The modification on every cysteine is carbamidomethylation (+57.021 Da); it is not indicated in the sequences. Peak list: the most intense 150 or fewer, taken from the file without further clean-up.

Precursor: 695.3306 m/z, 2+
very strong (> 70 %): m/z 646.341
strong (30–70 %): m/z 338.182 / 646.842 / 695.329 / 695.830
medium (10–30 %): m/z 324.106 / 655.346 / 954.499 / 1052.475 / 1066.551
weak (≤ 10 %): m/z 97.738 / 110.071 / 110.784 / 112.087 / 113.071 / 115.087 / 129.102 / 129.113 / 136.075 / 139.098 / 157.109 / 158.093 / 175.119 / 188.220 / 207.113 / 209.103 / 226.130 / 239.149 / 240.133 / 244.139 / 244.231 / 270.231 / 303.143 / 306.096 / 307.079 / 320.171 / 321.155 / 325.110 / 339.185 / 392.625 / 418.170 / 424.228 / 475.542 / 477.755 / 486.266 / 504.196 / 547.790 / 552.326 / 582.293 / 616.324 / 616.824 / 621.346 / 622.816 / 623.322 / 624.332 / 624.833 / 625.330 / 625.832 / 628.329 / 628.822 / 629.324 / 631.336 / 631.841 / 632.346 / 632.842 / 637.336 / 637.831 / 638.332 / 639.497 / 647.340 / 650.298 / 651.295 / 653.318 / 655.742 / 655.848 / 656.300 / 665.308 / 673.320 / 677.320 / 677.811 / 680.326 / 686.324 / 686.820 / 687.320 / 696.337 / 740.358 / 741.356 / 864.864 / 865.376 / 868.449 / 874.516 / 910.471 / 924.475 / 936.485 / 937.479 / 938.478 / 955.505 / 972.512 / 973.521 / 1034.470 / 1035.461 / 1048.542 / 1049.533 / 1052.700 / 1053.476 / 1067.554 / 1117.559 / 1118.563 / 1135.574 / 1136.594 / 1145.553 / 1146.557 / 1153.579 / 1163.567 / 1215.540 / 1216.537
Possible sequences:
1. RS(ph)PTKSSLDYR (prob. 99%)
PTMs: phosphorylation on S2 | Elemental formula: C55H93N18O22P | Calculated monoisotopic mass: 1388.6449 Da | Matched intensity: 83% | Protein: RNA-binding protein 14 (Rbm14, Q8C2Q3) | Protein's organism: Mus musculus | Neutral mass: 1388.647 Da
Peak identities:
mz,ion
175.119,y_1
338.182,y_2
653.318,y_5
740.358,y_6
868.449,y_7
1066.551,y_9
324.106,b_2
650.298,b_5
1052.475,b_9
1215.540,b_10
157.109,y_1-H2O
158.093,y_1-NH3
320.171,y_2-H2O
321.155,y_2-NH3
1048.542,y_9-H2O
1049.533,y_9-NH3
1135.574,y_10-H3PO4
226.130,b_2-H3PO4
306.096,b_2-H2O
307.079,b_2-NH3
424.228,b_4-H3PO4
504.196,b_4-H2O
552.326,b_5-H3PO4
954.499,b_9-H3PO4
1034.470,b_9-H2O
477.755,b_9-H3PO4²⁺
1117.559,b_10-H3PO4
129.113,a_1
646.341,precursor-H3PO4²⁺
686.324,precursor-H2O²⁺
695.329,precursor²⁺
112.087,immonium R-NH3
136.075,immonium Y
325.110,b_2 iso1
339.185,y_2 iso1
646.842,precursor-H3PO4²⁺ iso1
647.340,precursor-H3PO4²⁺ iso2
651.295,b_5 iso1
686.820,precursor-H2O²⁺ iso1
687.320,precursor-H2O²⁺ iso2
695.830,precursor²⁺ iso1
696.337,precursor²⁺ iso2
741.356,y_6 iso1
955.505,b_9-H3PO4 iso1
1035.461,b_9-H2O iso1
1053.476,b_9 iso1
1067.554,y_9 iso1
1118.563,b_10-H3PO4 iso1
1136.594,y_10-H3PO4 iso1
1216.537,b_10 iso1

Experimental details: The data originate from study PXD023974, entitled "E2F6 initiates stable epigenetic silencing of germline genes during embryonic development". The sample was prepared from Mus musculus. Sample conditions: strain: E14TG2a embryonic stem cells; material: nuclear extract; genotype: 3xHA-E2F6 expressing; treatment: anti-HA immunoprecipitation. Acquisition instrument: Q Exactive Plus.